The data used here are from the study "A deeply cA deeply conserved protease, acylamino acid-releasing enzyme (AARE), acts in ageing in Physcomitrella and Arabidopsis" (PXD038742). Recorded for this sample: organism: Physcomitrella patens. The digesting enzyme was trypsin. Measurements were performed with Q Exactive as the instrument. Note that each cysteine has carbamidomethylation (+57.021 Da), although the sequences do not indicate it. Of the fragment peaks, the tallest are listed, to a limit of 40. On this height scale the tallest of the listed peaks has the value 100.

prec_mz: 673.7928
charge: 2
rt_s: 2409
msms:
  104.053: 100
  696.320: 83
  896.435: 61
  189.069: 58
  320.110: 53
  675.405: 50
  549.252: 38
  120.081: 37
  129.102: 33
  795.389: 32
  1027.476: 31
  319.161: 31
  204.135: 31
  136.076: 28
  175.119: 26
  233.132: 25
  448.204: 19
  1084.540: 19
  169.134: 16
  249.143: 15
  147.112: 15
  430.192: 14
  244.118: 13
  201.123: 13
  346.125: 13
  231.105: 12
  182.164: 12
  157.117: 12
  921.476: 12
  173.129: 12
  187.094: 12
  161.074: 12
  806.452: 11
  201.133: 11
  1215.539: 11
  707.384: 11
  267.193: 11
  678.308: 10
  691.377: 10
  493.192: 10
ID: MGMMTVFTEDGK [near certain]
PTMs: none; Molecular formula: C56H91N13O19S3; Calculated mass: 1345.5716 Da; Mass error: -0.4 ppm; Bonds covered: 11 of 11; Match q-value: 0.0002; Protein: Large ribosomal subunit protein uL3c (LOC112293294, A0A2K1J6M7); Stretches of unproven order: none
Ion assignments:
y1	147.112
y2	204.135
y3	319.161
y4	448.204
y5	549.252
y6	696.320
y7	795.389
y8	896.435
y9	1027.476
y11	1215.539
b2	189.069
b3	320.110
y1-H2O	129.102
y4-H2O	430.192
y6-H2O	678.308
a2	161.074
internal-TV-CO	173.129
internal-TV	201.123
internal-TED	346.125
internal-FTED	493.192
Imm-M	104.053
Imm-F	120.081
Further peaks fit a co-eluting peptide: M[Oxidation]IYDVNSALFR, charge 2, m/z 672.84; its peaks: y1 175.119, y6 707.384, y7 806.452, y8 921.476, y9 1084.540